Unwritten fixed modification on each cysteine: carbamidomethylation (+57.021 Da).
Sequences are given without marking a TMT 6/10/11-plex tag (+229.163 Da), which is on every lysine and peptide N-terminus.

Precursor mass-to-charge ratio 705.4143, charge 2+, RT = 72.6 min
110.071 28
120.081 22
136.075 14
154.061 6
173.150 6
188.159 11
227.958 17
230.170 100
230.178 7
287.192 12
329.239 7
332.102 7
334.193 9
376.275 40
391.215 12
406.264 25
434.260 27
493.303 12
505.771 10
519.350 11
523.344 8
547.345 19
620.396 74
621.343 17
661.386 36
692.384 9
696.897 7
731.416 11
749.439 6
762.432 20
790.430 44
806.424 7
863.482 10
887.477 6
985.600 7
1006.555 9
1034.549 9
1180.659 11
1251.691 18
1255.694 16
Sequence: GFLNEPFK [99%]
Molecular formula: C62[13C]8H106N12[15N]2O16
Explained intensity: 67%
Protein: Tyrosine-protein phosphatase Lar (Lar, P16621)
Location: 757-764
Species: Drosophila melanogaster
Order taken from the database: none
Peak labels:
120.081: F immonium
230.170: intact tag
287.192: b1
376.275: y1
406.264: a2
434.260: b2
519.350: a3
523.344: y2
547.345: b3
620.396: y3
661.386: b4
696.897: p-NH3++
749.439: y4
762.432: a5
790.430: b5
863.482: y5
887.477: b6
1006.555: a7
1034.549: b7

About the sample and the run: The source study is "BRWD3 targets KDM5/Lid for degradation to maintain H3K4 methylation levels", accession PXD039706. The specimen is from Drosophila melanogaster. Conditions of this sample: material: embryos; time: 18-24 h after egg laying; extract: anti-HA immunoprecipitation; mixed conditions: BRWD3-HA IP and Oregon-R control IP, 3 replicates each. Digestion protease: trypsin. Setup: Orbitrap Fusion, HCD.